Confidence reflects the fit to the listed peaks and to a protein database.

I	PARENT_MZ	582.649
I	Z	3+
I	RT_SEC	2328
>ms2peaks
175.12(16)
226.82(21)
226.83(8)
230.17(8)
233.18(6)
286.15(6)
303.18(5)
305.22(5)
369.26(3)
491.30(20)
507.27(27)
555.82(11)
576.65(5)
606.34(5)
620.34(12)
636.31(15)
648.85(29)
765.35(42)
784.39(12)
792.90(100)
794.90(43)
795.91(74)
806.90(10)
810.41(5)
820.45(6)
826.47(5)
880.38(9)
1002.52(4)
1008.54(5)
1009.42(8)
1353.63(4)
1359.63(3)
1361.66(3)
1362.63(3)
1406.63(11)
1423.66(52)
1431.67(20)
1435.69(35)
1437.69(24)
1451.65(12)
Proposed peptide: [TMTpro]-K[TMTpro]EDEEGFQR, probability 99%
Modified residues: a TMTpro tag on the N-terminus and a TMTpro tag on K1
Formula: C63[13C]14H122N16[15N]4O25
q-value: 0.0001
Measured neutral mass: 1744.925 Da
Residues whose order the peaks leave open: none
Peaks accounted for:
ion	m/z
y1	175.12
y2	303.18
y4	507.27
y5	636.31
y6	765.35
y7	880.38
y8	1009.42
b1 2+	369.26
b3 2+	491.30
b4 2+	555.82
b5 2+	620.34
b6 2+	648.85
y2-NH3	286.15
prec-H2O 3+	576.65
whole tag	305.22

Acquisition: Proteolysis: trypsin. Data were collected on Orbitrap Fusion Lumos.